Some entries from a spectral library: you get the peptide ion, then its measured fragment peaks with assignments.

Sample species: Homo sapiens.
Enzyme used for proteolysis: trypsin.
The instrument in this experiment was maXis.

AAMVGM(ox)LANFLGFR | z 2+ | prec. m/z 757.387
274.1210; 9 b3
322.1940; 9
345.1910; 5
373.2000; 6
379.2110; 20 y3
429.2000; 10
492.2850; 9 y4
513.2550; 11
534.2940; 6
536.3400; 8
564.2970; 5
572.8040; 7
605.2900; 6
622.3320; 11 y5-NH3
640.0530; 7
654.8520; 5
657.3140; 16
659.8500; 7
683.8420; 6
687.3520; 7
690.3640; 6
697.0380; 6
701.8670; 5
706.7590; 5
716.9030; 7
729.8700; 7
733.3830; 7
746.1760; 10
753.3930; 24 y6
761.3740; 8 b8
769.4190; 5
772.4640; 6
805.4080; 8
808.4100; 8
813.4350; 7
824.4530; 9 y7
838.2420; 5
848.4440; 17
849.9480; 6
921.9950; 7
928.4530; 9
937.5130; 100 y8
940.5310; 5
959.5890; 10
1036.0800; 7
1038.5930; 10
1044.5250; 8
1067.5760; 6
1076.5040; 6
1077.5900; 14 y10-CH4SO
1115.2200; 8
1125.5811; 18
1129.1000; 6
1141.5760; 44 y10
1145.5959; 5
1155.5160; 5
1180.0699; 7
1192.5900; 5 b12
1240.6710; 11 y11
1241.6580; 6
1322.1320; 7
1444.7030; 11
1450.7610; 10
2004.0760; 8
Certainty: 98%